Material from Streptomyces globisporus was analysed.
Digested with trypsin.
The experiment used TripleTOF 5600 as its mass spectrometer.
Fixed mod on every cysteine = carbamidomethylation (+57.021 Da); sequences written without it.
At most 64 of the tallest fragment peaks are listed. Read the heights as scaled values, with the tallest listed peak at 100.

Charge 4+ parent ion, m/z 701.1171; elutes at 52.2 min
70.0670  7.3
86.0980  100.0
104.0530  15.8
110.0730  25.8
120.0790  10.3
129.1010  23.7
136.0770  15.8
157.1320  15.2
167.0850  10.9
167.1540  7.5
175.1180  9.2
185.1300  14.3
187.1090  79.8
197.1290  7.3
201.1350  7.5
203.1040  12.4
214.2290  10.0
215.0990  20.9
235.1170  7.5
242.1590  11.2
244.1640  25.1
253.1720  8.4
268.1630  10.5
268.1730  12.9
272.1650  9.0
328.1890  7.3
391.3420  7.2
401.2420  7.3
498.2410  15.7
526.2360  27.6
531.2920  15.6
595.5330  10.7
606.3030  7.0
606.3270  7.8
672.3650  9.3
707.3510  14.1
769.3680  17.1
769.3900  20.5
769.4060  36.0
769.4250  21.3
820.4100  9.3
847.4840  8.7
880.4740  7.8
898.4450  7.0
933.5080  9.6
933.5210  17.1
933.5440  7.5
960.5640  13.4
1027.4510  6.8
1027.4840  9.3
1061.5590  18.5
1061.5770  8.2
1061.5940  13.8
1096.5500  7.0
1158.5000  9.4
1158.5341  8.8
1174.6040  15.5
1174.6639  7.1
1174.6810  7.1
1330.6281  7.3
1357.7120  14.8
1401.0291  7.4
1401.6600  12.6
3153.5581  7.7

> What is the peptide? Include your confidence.
DVIQNHLLQLLALTAMEEPGSFHPK (99%)

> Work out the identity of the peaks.
ion	m/z
y2	244.16
y7	769.41
y8	898.45
y9	1027.48
y10	1158.53
y12	1330.63
y24++++	672.37
b3	328.19
b6	707.35
b8	933.52
b9	1061.58
b9++	531.29
b10	1174.66
a2	187.11
internal LA	185.13
Imm-P	70.07
Imm-L/I	86.10
Imm-M	104.05
Imm-H	110.07
Imm-F	120.08